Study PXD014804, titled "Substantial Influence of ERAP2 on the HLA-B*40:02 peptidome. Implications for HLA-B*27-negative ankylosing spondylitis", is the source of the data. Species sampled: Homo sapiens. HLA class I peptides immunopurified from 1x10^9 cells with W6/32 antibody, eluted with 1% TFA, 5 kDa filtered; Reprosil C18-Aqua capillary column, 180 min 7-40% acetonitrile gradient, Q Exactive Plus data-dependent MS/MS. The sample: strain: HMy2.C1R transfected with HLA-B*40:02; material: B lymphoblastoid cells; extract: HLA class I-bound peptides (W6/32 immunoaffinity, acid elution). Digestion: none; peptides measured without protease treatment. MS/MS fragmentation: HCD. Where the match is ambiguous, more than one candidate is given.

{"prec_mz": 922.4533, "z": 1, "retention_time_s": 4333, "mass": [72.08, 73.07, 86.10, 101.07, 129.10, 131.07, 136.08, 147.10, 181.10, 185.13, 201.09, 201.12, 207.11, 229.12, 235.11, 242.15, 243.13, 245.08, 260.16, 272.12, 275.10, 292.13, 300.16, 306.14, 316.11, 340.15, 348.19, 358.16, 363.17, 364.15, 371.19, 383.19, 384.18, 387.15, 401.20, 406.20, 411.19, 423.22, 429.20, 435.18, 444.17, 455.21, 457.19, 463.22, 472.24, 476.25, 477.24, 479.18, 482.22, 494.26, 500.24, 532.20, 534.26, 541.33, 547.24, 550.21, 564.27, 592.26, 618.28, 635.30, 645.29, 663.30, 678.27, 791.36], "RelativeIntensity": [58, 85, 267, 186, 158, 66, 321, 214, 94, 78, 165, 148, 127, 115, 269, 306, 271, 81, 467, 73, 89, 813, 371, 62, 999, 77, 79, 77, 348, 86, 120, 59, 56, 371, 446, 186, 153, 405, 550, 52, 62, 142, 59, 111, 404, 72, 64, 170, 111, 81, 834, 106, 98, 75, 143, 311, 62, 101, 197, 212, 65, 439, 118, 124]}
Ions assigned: y(2) 260.16 | y(3) 423.22 | y(4) 494.26 | b(2) 201.09 | b(3) 316.11 | b(4) 429.20 | b(5) 500.24 | b(6) 663.30 | b(7) 791.36 | y(2)-18 242.15 | y(4)-18 476.25 | y(4)-17 477.24 | b(4)-18 411.19 | b(5)-18 482.22 | b(6)-18 645.29 | a(4) 401.20 | a(5) 472.24 | a(6) 635.30 | int(DIA) 300.16 | int(EDI-18) 340.15 | int(IAY) 348.19 | int(EDI) 358.16 | int(AYQ) 363.17 | int(DIAY) 463.22 | L/I immonium 86.10 | Q immonium 101.07 | Y immonium 136.08
Ranking:
1) AEDIAYQL (medium, 75%)
2) GEELAYQL (very low, 25%)
The fragments do not clearly separate these candidates.
Neutral mass: 921.446 Da